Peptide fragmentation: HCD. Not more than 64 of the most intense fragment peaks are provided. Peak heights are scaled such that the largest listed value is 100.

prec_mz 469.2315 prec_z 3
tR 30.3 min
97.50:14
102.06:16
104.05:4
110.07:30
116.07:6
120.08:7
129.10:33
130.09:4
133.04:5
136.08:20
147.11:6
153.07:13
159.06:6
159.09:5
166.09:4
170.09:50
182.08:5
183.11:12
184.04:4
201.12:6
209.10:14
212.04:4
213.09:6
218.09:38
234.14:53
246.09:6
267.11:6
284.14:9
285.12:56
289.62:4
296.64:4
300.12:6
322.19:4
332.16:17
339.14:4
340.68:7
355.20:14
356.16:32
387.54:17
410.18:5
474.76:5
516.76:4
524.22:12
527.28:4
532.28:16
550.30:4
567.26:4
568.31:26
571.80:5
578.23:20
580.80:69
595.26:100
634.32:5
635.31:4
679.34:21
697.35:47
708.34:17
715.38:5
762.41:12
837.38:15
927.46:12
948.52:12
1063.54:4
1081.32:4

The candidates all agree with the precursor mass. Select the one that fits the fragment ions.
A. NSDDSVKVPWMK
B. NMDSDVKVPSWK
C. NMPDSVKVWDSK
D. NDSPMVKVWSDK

Candidate C. Ion types: b and y; matched: 1 for A, 3 for B, 10 for C and 3 for D.

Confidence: very high, 99%
Fragment annotation:
| m/z | ion |
|---|---|
| 580.80 | y10^2+ |
| 234.14 | y2 |
| 218.09 | a2 |
| 129.10 | y1-H2O |
| 387.54 | y10^3+ |
| 532.28 | y9^2+ |
| 762.41 | y6 |
| 948.52 | y8 |
| 147.11 | y1 |
| 300.12 | internal PDS |
| 246.09 | b2 |
| 159.09 | imm(W) |
| 634.32 | y5 |
| 474.76 | y8^2+ |
| 571.80 | y10-H2O^2+ |
| 104.05 | imm(M) |
| 1063.54 | y9 |
| 527.28 | internal PDSVK |
| 130.09 | y1-NH3 |
| 166.09 | y3-H2O^2+ |